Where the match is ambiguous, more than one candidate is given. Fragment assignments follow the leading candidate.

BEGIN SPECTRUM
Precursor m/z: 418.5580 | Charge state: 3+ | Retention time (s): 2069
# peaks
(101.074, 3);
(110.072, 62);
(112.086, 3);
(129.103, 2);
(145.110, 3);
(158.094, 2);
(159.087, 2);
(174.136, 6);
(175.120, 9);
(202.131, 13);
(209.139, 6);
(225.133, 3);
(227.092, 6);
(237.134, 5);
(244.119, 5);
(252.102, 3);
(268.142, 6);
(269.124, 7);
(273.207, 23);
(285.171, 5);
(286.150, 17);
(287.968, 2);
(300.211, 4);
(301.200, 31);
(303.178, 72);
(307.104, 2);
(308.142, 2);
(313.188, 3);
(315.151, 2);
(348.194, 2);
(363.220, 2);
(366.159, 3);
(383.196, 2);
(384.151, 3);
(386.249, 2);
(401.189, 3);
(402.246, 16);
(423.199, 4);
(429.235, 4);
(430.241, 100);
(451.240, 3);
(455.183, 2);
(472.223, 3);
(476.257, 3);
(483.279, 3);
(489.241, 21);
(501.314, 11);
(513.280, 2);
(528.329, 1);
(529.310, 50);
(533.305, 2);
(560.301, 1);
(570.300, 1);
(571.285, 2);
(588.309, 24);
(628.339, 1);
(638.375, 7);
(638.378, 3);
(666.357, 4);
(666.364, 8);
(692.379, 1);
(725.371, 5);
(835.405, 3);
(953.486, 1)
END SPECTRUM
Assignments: 175.120 is y1 +R, 303.178 is y2 +Q, 489.241 is y4 +AD, 588.309 is y5 +V, 725.371 is y6 +H, 953.486 is y8 +EV, 202.131 is b1 +(+144.10)-G, 301.200 is b2 +V, 430.241 is b3 +E, 529.310 is b4 +V, 666.364 is b5 +H, 476.257 is b8^2+ +VAD, 158.094 is y1-NH3, 286.150 is y2-NH3, 570.300 is y5-H2O, 571.285 is y5-NH3, 174.136 is a1, 273.207 is a2, 402.246 is a3, 501.314 is a4, 638.375 is a5, 209.139 is int VH-CO, 237.134 is int VH, 423.199 is int HVAD, 110.072 is immonium H, 112.086 is immonium R-NH3, 145.110 is cleaved tag
Best match: (+144.10)-GVEVHVADQR
Chance of being right: 99%
Molecular formula: C50[13C]3H88N17[15N]O17
Calculated mass: 1252.6646 Da
Precursor mass error: -9.9 ppm
Share of listed intensity explained: 83%
Backbone bonds with an ion: 8 of 9
Protein: Large ribosomal subunit protein uL6 (rplF, B5ELZ4)
Residues: 14-23
Protein's organism: Acidithiobacillus ferrooxidans
Measured neutral mass: 1252.652 Da

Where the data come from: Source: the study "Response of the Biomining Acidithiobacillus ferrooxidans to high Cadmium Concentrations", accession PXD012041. The sample is from Acidithiobacillus ferrooxidans ATCC 53993. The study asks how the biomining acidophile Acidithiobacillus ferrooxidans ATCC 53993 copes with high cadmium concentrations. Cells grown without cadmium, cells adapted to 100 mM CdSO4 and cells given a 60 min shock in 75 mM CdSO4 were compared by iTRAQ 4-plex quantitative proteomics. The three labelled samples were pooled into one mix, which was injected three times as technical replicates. Experimental condition: strain: ATCC 53993; material: cells; itraq mix: control (114), adapted to 100 mM CdSO4 (115), 60 min shock in 75 mM CdSO4 (116). Cleaved with trypsin. Recorded on TripleTOF 5600.